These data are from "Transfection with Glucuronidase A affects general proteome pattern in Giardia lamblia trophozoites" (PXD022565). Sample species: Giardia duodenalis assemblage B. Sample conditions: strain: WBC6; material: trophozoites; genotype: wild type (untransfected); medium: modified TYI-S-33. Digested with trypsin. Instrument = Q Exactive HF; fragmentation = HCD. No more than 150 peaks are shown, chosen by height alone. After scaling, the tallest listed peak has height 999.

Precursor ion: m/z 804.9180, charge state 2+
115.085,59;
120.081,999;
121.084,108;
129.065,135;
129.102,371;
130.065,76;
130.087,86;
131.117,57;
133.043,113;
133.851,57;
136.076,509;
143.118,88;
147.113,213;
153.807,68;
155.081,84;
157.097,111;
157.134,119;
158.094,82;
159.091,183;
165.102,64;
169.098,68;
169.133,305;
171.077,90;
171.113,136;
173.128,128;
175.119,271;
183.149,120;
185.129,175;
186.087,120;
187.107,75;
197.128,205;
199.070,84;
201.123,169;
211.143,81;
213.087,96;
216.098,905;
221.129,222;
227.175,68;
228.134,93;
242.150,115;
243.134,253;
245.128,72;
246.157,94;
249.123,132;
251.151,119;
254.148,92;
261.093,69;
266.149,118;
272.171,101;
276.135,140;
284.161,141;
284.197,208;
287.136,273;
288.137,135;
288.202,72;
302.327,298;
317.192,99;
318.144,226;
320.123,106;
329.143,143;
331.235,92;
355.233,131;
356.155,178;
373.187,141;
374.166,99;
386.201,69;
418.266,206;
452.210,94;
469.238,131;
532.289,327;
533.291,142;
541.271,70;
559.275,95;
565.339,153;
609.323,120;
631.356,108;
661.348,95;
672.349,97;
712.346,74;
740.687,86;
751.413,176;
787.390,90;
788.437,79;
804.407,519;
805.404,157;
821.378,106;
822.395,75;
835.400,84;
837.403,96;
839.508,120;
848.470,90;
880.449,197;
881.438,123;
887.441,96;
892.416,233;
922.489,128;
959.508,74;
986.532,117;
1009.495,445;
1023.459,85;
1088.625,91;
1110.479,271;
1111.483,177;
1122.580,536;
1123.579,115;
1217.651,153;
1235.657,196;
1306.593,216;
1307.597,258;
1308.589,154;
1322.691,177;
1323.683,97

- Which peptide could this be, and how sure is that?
  TNASLLEEWFSAIK
Estimated confidence: 0.99

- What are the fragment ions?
  120.081 (Imm-F), 216.098 (b2), 1122.580 (y9), 1009.495 (y8), 129.102 (y1-H2O), 287.136 (b3), 147.113 (y1), 418.266 (y4), 880.449 (y7), 1235.657 (y10), 159.091 (Imm-W), 356.155 (b4-H2O), 1322.691 (y11), 751.413 (y6), 1217.651 (y10-H2O), 565.339 (y5), 469.238 (b5-H2O), 609.323 (y10-H2O(2+)), 1123.579 (y9+i), 121.084 (Imm-F+i), 374.166 (b4), 331.235 (y3), 130.087 (y1-NH3), 199.070 (b2-NH3), 712.346 (b7-NH3), 386.201 (int. NASL)